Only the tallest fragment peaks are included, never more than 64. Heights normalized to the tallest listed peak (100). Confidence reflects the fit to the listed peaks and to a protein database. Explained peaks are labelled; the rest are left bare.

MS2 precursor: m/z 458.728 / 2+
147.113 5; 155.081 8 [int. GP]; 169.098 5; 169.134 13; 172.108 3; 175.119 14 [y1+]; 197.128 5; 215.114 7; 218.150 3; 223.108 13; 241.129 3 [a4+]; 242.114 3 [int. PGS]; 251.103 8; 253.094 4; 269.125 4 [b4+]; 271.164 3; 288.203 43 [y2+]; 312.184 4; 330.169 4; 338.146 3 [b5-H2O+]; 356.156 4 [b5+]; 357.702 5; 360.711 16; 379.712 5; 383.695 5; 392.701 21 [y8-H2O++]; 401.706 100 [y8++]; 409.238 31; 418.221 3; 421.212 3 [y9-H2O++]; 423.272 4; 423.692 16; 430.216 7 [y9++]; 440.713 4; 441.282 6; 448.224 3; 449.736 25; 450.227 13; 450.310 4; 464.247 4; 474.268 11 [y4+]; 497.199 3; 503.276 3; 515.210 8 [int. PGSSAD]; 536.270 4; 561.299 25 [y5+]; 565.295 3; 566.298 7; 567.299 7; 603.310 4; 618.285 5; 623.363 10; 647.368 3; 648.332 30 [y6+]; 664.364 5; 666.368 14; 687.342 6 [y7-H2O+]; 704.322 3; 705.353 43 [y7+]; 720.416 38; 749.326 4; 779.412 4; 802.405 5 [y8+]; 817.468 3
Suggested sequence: GGPGSSADLR (prob. 99%)
Formula: C36H61N13O15
Share of listed intensity explained: 50%
Backbone bonds with an ion: 8 of 9
Species: Toxoplasma gondii
Precursor neutral mass: 915.441 Da

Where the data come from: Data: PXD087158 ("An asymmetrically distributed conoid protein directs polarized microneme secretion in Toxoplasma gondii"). The sample derives from Toxoplasma gondii ME49. Recorded for this sample: extract: streptavidin enrichment of biotinylated proteins, in-gel tryptic digest. Protein cleavage by trypsin.